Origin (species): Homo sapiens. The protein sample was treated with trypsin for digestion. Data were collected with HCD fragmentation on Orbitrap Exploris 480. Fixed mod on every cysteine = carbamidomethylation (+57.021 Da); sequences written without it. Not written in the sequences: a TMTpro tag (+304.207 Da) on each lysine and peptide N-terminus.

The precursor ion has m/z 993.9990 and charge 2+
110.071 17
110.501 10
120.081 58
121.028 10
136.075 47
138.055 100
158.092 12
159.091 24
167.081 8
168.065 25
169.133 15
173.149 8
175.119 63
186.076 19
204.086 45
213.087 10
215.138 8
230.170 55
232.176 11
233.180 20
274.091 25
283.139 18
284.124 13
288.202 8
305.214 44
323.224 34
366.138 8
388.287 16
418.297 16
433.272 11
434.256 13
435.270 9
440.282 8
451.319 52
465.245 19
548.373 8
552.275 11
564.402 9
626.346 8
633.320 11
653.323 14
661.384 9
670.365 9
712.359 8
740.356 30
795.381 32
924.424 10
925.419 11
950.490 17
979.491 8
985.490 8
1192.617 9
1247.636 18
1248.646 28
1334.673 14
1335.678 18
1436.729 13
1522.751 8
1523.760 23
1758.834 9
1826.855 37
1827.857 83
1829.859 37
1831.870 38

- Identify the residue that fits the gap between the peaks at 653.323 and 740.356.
  Spacing 87.033 -> serine (S), residue mass 87.032.

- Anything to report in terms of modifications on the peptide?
  Negative.

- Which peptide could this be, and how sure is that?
  CSTSPLLEACEFLR, 0.99

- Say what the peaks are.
  imm F at 120.081, y1-NH3 at 158.092, y1 at 175.119, y2 at 288.202, whole tag at 305.214, y3 at 435.270, b1 at 465.245, b2 at 552.275, b3 at 653.323, a4 at 712.359, b4 at 740.356, y6 at 795.381, y7 at 924.424, y7 isotope at 925.419, b6 at 950.490, precursor-NH3 2+ at 985.490, b8 at 1192.617, y10 at 1247.636, y10 isotope at 1248.646, y11 at 1334.673, y11 isotope at 1335.678, y13 at 1522.751

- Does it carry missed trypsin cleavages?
  No.

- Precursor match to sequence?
  Against the calculated m/z of 994.0010, the error is -2.1 ppm.

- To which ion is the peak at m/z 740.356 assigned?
  It is b4 at m/z 740.356: the first 4 residues (CSTS), charge 1+.